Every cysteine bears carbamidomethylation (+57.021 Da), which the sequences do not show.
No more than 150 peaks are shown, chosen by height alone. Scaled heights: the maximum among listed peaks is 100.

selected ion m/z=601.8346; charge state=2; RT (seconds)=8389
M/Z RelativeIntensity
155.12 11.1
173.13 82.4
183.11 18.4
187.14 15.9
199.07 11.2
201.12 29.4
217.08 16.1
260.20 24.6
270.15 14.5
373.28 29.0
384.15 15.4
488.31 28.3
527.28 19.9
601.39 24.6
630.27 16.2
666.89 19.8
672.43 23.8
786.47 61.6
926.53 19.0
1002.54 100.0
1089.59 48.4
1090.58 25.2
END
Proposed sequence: LSSENALDILK
Probability correct: 0.99
Elemental formula: C52H91N13O19; Precursor mass error: -0.6 ppm; Intensity explained: 74%; Bond coverage: 7 of 10; Neutral mass: 1201.655 Da; Residues the ladder does not order: S3-E4, A6-L7, L10-K11
Peak identities:
173.13 → a2
183.11 → b2-H2O
199.07 → SE-H2O internal
201.12 → b2
217.08 → SE internal
260.20 → y2
270.15 → b3-H2O
373.28 → y3
488.31 → y4
672.43 → y6
786.47 → y7
1002.54 → y9
1089.59 → y10

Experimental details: Recorded for this sample: organism: Trichodesmium; material: colonies of mixed morphology; setting: open ocean surface, subtropical Atlantic; extract: SDS protein extract, tryptic digest. Peptides were produced with trypsin as the protease. Data acquired on Q Exactive HF.